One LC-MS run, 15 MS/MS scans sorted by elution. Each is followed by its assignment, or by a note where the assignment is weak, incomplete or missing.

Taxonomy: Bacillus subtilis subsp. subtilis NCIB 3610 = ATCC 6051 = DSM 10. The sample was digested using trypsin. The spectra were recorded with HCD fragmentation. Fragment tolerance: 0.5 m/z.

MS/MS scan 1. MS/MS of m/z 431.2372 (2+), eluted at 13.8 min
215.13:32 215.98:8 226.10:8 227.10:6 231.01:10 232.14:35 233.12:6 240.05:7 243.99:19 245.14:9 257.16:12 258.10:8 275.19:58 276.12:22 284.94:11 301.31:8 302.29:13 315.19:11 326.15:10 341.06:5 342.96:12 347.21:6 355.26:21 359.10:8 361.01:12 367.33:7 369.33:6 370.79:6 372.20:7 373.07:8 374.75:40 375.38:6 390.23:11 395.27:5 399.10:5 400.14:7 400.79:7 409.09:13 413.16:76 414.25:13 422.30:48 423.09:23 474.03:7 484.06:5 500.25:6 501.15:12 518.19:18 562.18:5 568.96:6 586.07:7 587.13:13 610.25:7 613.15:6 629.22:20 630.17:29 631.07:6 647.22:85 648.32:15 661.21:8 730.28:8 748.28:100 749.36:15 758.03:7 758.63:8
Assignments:
275.19 y2
390.23 y3
518.19 y4
647.22 y5
748.28 y6
374.75 y6++
215.13 b2
587.13 b5
257.16 y2-H2O
372.20 y3-H2O
373.07 y3-NH3
500.25 y4-H2O
501.15 y4-NH3
629.22 y5-H2O
730.28 y6-H2O
326.15 b3-H2O
422.30 prec-H2O++
648.32 y5 M+1
749.36 y6 M+1
Proposed peptide: LTEQDKK
ID confidence: 0.95
Monoisotopic mass: 860.4603 Da
Explained intensity: 50%
From protein: Bifunctional riboflavin kinase/FMN adenylyltransferase (ribC, P54575)
Position in protein: 158-164

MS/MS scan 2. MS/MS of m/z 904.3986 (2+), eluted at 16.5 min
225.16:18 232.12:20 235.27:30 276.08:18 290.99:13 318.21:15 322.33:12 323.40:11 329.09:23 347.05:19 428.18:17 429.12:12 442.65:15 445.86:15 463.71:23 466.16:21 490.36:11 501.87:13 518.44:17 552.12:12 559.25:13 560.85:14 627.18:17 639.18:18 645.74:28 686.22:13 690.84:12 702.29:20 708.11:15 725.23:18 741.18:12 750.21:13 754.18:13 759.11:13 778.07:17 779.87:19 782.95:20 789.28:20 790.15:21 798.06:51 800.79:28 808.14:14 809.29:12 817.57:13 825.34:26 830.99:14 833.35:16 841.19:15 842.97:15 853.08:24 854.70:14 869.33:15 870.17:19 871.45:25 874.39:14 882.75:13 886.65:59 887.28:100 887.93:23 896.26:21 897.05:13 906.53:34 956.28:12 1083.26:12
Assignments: nothing assigned
Proposed peptide: no reliable match

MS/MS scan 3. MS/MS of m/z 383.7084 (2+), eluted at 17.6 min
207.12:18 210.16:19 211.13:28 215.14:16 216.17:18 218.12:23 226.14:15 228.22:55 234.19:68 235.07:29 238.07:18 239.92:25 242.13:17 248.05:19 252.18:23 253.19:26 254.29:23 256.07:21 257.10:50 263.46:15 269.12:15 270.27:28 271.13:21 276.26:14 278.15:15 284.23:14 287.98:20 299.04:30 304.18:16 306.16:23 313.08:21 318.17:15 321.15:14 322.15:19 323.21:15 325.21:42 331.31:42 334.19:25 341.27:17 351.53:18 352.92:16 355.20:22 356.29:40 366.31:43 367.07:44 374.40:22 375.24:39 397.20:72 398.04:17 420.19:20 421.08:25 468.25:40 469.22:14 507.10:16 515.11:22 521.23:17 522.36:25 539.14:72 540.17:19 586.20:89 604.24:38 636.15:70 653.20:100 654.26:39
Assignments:
234.19 y2
397.20 y3
468.25 y4
539.14 y5
653.20 y6
228.22 b2
299.04 b3
210.16 b2-H2O
211.13 b2-NH3
398.04 y3 M+1
469.22 y4 M+1
540.17 y5 M+1
654.26 y6 M+1
Proposed peptide: INAAYSK
ID confidence: 0.85
Monoisotopic mass: 765.4021 Da
Explained intensity: 31%
From protein: Polyisoprenyl-teichoic acid--peptidoglycan teichoic acid transferase TagV (tagV, P96499)
Position in protein: 135-141

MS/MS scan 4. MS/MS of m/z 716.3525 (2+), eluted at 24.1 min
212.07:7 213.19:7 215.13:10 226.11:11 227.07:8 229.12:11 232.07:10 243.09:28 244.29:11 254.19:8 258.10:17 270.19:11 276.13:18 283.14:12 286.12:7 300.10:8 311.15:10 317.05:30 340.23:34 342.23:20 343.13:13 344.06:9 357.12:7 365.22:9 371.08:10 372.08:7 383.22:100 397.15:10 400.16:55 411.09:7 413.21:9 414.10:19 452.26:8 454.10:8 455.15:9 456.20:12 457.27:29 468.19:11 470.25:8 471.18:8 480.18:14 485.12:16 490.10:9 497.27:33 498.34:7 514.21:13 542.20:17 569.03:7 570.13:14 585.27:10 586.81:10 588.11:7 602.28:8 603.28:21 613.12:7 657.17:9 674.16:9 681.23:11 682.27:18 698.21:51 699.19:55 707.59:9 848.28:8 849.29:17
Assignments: nothing assigned
Proposed peptide: none found

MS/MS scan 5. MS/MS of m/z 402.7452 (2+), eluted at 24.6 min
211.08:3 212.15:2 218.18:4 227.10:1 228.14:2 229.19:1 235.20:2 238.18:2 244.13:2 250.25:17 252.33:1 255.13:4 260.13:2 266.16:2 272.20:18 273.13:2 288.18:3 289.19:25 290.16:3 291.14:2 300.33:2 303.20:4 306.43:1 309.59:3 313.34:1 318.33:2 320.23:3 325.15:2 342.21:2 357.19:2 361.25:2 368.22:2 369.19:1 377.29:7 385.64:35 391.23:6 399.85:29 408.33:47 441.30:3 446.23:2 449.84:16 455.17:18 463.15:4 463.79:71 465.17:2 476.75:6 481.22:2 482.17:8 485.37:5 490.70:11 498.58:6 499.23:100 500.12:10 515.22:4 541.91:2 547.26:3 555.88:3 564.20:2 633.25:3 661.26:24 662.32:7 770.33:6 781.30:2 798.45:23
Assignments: nothing assigned
Proposed peptide: unassigned

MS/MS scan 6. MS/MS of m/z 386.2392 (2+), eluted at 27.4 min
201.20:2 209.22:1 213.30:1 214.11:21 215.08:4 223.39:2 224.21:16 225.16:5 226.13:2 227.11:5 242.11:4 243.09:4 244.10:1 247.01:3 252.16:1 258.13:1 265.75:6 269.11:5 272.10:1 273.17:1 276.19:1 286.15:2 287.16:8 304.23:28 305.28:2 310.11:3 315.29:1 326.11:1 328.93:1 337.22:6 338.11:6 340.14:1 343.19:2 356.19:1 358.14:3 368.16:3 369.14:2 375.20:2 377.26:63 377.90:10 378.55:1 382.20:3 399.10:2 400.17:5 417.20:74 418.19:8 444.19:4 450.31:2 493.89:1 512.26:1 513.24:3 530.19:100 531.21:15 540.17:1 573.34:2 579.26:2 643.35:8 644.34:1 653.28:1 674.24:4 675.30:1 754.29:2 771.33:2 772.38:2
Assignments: nothing assigned
Proposed peptide: none found

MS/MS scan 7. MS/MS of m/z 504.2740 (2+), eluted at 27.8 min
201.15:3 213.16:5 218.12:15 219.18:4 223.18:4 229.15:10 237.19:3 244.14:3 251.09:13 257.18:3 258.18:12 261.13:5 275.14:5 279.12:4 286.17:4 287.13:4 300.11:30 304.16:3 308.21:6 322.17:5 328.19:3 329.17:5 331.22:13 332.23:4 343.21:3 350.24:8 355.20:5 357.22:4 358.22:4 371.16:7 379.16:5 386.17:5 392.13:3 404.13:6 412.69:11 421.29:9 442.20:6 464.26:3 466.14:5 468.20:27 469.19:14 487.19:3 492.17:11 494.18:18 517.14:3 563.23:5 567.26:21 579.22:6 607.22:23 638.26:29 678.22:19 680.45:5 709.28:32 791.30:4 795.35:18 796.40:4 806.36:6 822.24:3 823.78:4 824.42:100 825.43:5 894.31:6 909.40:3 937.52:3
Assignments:
275.14 y2
404.13 y3
680.45 y5
795.35 y6
894.31 y7
213.16 b2
328.19 b3
257.18 y2-H2O
258.18 y2-NH3
386.17 y3-H2O
300.11 a3
796.40 y6 M+1
Proposed peptide: IVDYIEQK
ID confidence: 0.95
Monoisotopic mass: 1006.5335 Da
Explained intensity: 16%
From protein: Uncharacterized metallophosphoesterase YunD (yunD, O32133)
Position in protein: 23-30

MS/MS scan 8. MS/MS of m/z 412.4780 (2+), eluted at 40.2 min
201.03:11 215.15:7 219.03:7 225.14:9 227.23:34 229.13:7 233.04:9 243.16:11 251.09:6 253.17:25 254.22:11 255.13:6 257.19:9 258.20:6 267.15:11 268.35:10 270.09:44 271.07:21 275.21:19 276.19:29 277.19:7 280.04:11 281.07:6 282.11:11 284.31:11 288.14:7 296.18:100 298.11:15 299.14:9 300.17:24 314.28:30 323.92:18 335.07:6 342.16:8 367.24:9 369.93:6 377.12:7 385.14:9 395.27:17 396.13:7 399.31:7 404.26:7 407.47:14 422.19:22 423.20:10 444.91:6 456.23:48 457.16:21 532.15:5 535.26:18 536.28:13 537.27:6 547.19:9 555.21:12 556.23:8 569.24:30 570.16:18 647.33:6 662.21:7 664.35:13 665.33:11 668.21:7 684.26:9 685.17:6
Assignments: nothing assigned
Proposed peptide: none found

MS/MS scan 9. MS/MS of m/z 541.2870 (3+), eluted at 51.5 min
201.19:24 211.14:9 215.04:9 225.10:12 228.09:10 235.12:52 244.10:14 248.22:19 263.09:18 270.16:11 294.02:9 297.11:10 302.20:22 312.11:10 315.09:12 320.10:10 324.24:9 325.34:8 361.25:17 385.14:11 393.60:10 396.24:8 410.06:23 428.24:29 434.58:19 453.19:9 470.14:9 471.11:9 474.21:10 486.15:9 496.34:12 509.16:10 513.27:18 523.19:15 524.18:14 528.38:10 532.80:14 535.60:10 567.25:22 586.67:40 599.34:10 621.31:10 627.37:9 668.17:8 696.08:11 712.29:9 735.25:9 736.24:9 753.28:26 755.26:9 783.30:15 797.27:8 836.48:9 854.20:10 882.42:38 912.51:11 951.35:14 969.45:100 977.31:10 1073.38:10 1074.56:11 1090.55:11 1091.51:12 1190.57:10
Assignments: nothing assigned
Proposed peptide: no reliable match

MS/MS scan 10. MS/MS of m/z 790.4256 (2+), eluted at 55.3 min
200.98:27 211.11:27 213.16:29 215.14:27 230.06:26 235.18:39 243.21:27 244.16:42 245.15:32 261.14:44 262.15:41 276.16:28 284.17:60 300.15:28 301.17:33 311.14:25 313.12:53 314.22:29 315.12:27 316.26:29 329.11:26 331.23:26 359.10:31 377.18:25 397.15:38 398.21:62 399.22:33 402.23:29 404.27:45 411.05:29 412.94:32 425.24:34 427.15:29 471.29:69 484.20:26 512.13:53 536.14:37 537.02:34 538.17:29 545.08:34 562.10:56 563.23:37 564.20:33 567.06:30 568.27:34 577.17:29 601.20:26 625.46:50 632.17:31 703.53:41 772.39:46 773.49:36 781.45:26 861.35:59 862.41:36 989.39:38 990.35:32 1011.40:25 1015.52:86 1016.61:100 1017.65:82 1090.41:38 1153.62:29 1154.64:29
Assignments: nothing assigned
Proposed peptide: not identified

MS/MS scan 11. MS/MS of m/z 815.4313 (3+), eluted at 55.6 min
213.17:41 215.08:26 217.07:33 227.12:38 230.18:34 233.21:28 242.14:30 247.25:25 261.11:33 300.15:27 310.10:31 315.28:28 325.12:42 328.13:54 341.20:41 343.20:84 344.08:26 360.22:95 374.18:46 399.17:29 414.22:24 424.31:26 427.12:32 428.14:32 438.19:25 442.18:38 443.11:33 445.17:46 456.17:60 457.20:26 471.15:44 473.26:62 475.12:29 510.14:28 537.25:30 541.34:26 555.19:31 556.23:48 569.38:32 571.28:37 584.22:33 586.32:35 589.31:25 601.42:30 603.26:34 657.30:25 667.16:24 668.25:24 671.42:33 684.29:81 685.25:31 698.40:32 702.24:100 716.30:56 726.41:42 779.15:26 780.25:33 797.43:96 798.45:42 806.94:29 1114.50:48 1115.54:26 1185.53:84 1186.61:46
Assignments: nothing assigned
Proposed peptide: unassigned

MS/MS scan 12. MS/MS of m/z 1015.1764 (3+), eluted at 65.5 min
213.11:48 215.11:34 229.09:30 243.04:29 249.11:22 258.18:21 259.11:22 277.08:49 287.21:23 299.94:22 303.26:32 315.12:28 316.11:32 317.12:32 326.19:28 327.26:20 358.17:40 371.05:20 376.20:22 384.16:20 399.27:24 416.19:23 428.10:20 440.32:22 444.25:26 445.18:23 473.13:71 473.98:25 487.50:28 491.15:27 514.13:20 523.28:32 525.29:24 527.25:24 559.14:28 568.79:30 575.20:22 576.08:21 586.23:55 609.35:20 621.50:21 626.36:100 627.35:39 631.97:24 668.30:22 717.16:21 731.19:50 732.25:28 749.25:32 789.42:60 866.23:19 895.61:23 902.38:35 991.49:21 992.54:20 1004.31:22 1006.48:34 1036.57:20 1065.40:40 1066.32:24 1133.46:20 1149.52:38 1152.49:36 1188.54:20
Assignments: nothing assigned
Proposed peptide: unassigned

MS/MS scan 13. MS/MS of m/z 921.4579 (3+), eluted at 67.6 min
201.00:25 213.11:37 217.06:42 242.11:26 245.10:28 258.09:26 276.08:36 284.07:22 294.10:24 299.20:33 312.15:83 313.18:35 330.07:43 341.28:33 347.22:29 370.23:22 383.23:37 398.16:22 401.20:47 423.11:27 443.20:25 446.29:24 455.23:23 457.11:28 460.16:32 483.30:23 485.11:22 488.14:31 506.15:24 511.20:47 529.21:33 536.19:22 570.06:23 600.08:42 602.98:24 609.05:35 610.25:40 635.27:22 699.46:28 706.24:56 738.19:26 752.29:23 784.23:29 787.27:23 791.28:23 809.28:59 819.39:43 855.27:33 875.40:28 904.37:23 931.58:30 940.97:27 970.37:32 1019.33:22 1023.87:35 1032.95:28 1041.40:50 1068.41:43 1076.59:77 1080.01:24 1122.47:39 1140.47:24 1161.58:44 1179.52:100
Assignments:
506.15 y4
819.39 y7
1076.59 y9
791.28 y13++
904.37 y15++
1032.95 y17++
1068.41 y18++
258.09 b3
699.46 b7
Proposed peptide: GSIEQIAEQLLDEMEKENKADIMK
ID confidence: 0.45

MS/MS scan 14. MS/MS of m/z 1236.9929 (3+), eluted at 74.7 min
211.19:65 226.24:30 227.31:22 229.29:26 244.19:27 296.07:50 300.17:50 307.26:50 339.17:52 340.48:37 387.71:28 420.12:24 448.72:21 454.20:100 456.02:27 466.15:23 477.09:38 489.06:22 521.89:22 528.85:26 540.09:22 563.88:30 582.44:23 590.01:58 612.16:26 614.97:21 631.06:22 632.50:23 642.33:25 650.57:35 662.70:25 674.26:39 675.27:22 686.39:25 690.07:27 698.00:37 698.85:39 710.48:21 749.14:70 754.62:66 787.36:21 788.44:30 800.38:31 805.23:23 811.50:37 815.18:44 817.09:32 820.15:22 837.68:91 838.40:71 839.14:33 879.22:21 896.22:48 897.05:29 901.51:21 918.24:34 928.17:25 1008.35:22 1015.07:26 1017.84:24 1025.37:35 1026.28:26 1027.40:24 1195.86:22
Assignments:
244.19 y4++
839.14 y8
420.12 y8++
896.22 y9
448.72 y9++
1025.37 y10
662.70 y13++
642.33 b11++
686.39 b19+++
540.09 y5-H2O
879.22 y9-NH3
1008.35 y10-NH3
897.05 y9 M+1
1026.28 y10 M+1
Proposed peptide: MMSMQKPHQALAVTGAIC(+57.02)TTRALSVEGAIPARIAK
ID confidence: 0.60

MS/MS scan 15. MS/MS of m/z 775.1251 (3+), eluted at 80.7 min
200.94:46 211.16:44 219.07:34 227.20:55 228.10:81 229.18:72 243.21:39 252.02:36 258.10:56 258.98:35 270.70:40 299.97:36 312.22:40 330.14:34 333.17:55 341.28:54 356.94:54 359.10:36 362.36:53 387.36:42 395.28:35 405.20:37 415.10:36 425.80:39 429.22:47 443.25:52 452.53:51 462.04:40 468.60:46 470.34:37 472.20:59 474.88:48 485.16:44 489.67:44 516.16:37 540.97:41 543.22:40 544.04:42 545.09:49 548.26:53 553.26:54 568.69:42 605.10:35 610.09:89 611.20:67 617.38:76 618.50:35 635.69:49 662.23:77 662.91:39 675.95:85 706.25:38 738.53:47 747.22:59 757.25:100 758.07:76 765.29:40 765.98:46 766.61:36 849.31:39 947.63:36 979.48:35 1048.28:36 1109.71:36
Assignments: nothing assigned
Proposed peptide: no peptide assigned